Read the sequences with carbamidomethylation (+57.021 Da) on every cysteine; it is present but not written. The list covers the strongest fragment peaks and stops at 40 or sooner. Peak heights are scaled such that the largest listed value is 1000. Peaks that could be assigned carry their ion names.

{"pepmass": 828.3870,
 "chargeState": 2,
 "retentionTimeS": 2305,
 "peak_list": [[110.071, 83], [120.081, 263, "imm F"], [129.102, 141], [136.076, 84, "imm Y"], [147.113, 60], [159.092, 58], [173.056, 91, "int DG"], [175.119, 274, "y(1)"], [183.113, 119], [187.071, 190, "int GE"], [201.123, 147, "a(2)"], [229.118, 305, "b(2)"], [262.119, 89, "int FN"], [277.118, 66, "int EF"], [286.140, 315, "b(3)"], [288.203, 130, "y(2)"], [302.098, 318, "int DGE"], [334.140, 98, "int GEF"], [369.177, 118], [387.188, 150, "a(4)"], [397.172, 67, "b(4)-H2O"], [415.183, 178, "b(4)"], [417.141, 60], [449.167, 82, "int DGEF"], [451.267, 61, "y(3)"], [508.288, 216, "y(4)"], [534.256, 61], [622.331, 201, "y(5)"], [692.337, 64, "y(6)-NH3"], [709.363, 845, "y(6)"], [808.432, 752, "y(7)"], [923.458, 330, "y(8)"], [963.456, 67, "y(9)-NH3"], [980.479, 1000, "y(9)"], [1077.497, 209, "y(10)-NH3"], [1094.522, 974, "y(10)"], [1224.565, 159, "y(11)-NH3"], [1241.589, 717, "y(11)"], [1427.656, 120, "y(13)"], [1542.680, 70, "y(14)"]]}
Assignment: LDGEFNGDVSNGYLR (confidence 99%)
Modified residues: none
Monoisotopic mass: 1654.7587 Da
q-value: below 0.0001
Observed mass: 1654.759 Da
Order not fixed by the main ion series: none

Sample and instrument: Sampled organism(s): Prevotella intermedia ATCC 25611 = DSM 20706. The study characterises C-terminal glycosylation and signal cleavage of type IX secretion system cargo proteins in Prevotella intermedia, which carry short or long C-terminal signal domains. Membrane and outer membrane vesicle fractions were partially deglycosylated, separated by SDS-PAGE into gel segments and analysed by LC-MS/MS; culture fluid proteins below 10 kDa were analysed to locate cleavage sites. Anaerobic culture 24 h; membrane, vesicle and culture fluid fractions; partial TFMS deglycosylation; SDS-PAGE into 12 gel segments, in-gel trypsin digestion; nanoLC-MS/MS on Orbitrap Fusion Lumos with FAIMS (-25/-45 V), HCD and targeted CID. Enzymatic digestion was performed using trypsin. The instrument used was Orbitrap Fusion Lumos.